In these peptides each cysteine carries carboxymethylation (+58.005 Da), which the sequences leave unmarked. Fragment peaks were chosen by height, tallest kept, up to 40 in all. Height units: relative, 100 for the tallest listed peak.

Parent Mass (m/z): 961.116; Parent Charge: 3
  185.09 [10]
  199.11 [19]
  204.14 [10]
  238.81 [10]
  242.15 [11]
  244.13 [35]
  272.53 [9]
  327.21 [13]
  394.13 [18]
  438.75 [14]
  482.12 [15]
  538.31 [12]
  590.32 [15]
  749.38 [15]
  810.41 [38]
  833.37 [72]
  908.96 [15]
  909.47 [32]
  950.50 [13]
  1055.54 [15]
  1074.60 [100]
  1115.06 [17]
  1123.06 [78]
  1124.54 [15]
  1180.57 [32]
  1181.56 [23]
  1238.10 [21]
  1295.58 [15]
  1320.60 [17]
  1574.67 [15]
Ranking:
1) SGVYDDPSCTGNVNHGVLVVGYGTLDGK 90%
Mods: only the fixed ones
Chemical formula: C123H189N33O45S
Monoisotopic mass: 2880.3236 Da
Explained intensity: 40%
Bonds covered: 9 of 27
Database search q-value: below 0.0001
Source protein: Cathepsin S (Ctss, O70370)
Protein positions: 273-300
Protein's organism: Mus musculus
Measured neutral mass: 2880.326 Da
Peak identities: 1123.06 is y22++; 810.41 is y8; 244.13 is b3; 909.47 is y9; 1180.57 is y23++; 1238.10 is y24++; 394.13 is int. YDD; 590.32 is y6; 950.50 is y19++; 204.14 is y2

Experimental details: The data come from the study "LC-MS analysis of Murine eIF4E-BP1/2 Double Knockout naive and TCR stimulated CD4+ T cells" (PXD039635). Sampled organism(s): Mus musculus. Sample conditions: material: CD4+ T cells. Proteins were digested with trypsin. Spectra were acquired on Orbitrap Fusion.